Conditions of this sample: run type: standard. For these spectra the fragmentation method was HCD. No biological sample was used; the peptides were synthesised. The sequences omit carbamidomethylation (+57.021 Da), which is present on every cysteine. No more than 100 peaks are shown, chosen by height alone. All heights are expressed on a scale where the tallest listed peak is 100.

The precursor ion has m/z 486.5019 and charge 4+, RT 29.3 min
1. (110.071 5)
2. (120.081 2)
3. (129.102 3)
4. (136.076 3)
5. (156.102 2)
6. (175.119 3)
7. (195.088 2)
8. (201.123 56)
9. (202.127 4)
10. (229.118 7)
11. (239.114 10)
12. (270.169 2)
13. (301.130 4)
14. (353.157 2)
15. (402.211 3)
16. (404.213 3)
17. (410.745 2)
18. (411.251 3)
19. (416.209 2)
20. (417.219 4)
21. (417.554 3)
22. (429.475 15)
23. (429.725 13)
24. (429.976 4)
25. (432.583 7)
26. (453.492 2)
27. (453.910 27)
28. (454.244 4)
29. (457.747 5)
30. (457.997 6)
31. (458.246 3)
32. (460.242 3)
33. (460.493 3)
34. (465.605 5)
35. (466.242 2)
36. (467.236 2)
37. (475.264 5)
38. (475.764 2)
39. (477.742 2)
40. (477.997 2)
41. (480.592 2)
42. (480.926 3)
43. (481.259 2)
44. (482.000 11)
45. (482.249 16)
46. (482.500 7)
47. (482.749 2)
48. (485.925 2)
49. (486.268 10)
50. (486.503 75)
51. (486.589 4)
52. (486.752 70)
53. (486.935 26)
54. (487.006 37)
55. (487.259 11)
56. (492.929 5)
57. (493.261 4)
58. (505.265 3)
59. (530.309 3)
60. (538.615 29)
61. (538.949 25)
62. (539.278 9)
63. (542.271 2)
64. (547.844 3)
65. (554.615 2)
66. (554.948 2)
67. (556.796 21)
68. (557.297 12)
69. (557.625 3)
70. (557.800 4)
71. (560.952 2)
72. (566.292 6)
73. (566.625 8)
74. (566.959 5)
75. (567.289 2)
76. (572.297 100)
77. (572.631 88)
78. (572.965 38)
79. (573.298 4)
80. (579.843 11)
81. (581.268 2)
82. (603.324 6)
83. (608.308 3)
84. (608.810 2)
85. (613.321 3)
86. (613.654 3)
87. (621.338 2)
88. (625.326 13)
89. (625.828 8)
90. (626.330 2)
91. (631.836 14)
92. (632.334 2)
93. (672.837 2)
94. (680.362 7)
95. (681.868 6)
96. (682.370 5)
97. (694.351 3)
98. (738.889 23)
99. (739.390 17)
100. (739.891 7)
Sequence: DITHNIHYENYRVIR
Conf.: 99%
Modifications: none; Error: -1.3 ppm; Share of listed intensity explained: 78%; Bond coverage: 10 of 14; Precursor neutral mass: 1941.978 Da; Order taken from the database: N10-I14
Fragment ions:
175.119 y(1)
410.745 y(6)²⁺
475.264 y(7)²⁺
556.796 y(8)²⁺
625.326 y(9)²⁺
417.219 y(9)³⁺
681.868 y(10)²⁺
738.889 y(11)²⁺
492.929 y(11)³⁺
538.615 y(12)³⁺
404.213 y(12)⁴⁺
572.297 y(13)³⁺
429.475 y(13)⁴⁺
457.747 y(14)⁴⁺
229.118 b(2)
581.268 b(5)
694.351 b(6)
416.209 b(7)²⁺
201.123 a(2)
482.000 precursor-H2O⁴⁺
482.249 precursor-NH3⁴⁺
486.503 precursor⁴⁺
239.114 TH internal
301.130 HY internal
353.157 THN internal
466.242 ITHN internal
110.071 Imm-H
136.076 Imm-Y
202.127 a(2) M+1
417.554 y(9)³⁺ M+1
429.725 y(13)⁴⁺ M+1
429.976 y(13)⁴⁺ M+2
457.997 y(14)⁴⁺ M+1
458.246 y(14)⁴⁺ M+2
475.764 y(7)²⁺ M+1
482.500 precursor-NH3⁴⁺ M+1
482.749 precursor-NH3⁴⁺ M+2
486.752 precursor⁴⁺ M+1
487.006 precursor⁴⁺ M+2
487.259 precursor⁴⁺ M+3
493.261 y(11)³⁺ M+1
538.949 y(12)³⁺ M+1
557.297 y(8)²⁺ M+1
557.800 y(8)²⁺ M+2
572.631 y(13)³⁺ M+1
572.965 y(13)³⁺ M+2
573.298 y(13)³⁺ M+3
625.828 y(9)²⁺ M+1
626.330 y(9)²⁺ M+2
682.370 y(10)²⁺ M+1
739.390 y(11)²⁺ M+1
739.891 y(11)²⁺ M+2